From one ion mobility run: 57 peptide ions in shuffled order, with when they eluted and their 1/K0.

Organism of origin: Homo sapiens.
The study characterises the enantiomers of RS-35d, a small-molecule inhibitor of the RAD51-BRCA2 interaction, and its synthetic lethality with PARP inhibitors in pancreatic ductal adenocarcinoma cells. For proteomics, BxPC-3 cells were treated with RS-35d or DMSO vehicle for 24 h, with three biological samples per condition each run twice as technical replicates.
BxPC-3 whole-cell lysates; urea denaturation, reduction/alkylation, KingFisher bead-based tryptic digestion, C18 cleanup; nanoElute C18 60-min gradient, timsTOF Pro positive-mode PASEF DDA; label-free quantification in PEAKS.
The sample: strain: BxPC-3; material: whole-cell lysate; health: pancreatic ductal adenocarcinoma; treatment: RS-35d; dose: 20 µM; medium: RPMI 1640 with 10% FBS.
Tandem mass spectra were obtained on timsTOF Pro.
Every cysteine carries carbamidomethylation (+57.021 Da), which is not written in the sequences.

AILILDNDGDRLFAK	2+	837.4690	41.1	1.135
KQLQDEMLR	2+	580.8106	19.5	0.919
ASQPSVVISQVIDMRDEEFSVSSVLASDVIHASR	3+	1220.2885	57.2	1.380
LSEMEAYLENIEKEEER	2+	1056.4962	42.2	1.283
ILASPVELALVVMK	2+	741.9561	57.9	1.021
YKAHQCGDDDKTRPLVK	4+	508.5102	11.2	0.816
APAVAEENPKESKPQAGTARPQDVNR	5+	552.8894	15.9	0.935
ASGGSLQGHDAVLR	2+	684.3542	17.8	1.017
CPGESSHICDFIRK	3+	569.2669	23.5	0.825
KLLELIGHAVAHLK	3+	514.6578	35.7	0.828
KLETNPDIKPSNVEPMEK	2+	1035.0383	23.5	1.162
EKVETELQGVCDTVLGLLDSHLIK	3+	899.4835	58.4	1.131
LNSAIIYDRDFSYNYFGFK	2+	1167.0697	46.3	1.305
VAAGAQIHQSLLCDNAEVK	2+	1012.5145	27.3	1.245
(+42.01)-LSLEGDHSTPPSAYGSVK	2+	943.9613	26.3	1.165
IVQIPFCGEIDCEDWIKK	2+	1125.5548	44.7	1.308
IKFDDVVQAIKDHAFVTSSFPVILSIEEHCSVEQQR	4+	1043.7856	56.4	1.207
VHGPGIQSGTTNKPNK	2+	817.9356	11.6	1.062
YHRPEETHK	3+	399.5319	6.3	0.726
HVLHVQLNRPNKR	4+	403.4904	13.0	0.783
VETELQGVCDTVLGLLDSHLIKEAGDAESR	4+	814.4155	57.1	0.998
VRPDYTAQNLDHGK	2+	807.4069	16.0	1.060
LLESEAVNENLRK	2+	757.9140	23.3	1.078
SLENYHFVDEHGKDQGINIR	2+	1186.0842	27.4	1.226
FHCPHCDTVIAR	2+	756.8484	17.6	1.005
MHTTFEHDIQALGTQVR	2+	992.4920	31.9	1.187
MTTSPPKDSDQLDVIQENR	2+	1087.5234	27.3	1.198
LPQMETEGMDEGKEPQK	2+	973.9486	23.4	1.140
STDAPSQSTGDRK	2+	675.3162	7.4	0.950
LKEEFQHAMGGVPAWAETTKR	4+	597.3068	29.9	0.918
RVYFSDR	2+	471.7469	15.0	0.823
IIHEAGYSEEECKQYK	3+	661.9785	16.7	0.913
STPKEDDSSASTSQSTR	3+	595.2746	7.7	0.894
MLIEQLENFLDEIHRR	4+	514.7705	53.8	0.765
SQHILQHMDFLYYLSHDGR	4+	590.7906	41.1	0.866
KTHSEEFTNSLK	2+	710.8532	14.4	1.022
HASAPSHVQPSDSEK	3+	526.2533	7.6	0.895
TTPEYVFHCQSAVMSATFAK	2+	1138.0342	37.1	1.264
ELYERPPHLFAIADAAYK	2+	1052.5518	37.3	1.223
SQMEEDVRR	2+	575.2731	12.5	0.879
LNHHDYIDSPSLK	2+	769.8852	20.4	1.088
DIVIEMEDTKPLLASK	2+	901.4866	40.4	1.166
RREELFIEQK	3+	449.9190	18.5	0.768
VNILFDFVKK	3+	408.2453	40.8	0.738
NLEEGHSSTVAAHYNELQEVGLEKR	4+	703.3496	27.5	0.962
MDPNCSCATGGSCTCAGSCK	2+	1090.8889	16.4	1.154
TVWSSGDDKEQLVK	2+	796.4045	24.3	1.118
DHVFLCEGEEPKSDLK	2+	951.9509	25.0	1.167
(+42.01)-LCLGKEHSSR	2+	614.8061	11.4	0.919
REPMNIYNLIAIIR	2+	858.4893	51.5	1.135
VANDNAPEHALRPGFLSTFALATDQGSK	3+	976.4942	40.7	1.064
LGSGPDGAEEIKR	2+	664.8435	16.7	0.951
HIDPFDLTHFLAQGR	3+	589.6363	45.5	0.884
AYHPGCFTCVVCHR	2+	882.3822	22.4	1.103
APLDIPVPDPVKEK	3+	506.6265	36.0	0.842
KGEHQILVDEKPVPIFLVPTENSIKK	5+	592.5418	36.2	0.914
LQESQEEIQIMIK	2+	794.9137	27.3	1.048